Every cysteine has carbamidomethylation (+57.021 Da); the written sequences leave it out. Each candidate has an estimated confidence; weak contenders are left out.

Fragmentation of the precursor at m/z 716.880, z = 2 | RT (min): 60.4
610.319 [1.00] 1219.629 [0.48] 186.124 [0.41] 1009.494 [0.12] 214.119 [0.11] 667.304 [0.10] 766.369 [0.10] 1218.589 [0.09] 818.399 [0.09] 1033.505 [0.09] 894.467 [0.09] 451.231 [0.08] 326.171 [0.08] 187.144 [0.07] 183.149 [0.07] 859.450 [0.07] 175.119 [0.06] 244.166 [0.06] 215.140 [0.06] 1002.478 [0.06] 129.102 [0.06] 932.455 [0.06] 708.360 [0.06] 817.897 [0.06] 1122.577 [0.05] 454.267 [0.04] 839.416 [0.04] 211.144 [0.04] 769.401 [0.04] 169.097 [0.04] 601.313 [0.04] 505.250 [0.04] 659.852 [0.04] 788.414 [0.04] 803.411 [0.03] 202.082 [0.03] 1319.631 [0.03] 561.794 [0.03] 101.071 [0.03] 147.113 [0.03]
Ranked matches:
* NVPLDKVTDFER [90%]
Elemental formula: C63H101N17O21
Theoretical neutral mass: 1431.7358 Da
Bond coverage: 9 of 11
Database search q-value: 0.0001
Species: Bacteroides intestinalis
Order not fixed by the main ion series: T8-D9, F10-E11
Peak assignments:
y1: 175.119
y3: 451.231
y5: 667.304
y6: 766.369
y7: 894.467
y8: 1009.494
y8(2+): 505.250
y9: 1122.577
y9(2+): 561.794
y10: 1219.629
y10(2+): 610.319
y11(2+): 659.852
b2: 214.119
y10-18(2+): 601.313
a2: 186.124
parent-17(2+): 708.360
internal PL-28: 183.149
internal PL: 211.144
internal PLD: 326.171
internal PLDK: 454.267

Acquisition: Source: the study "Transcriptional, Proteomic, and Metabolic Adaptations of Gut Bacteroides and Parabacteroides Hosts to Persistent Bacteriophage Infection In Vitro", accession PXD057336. The study asks how gut Bacteroides and Parabacteroides hosts adapt to persistent phage infection (crAss-like and other phages), allowing phage and host to coexist. Four phage-host pairs were serially co-cultured with phage, or without phage as controls, for 5 days in FAB medium, with 4 biological replicates each. Cell pellets and culture supernatants were collected at mid-log phase on day 5 for proteomics. Cleaved with trypsin. The peptide ions were fragmented by HCD; the mass spectrometer was Orbitrap Exploris 480.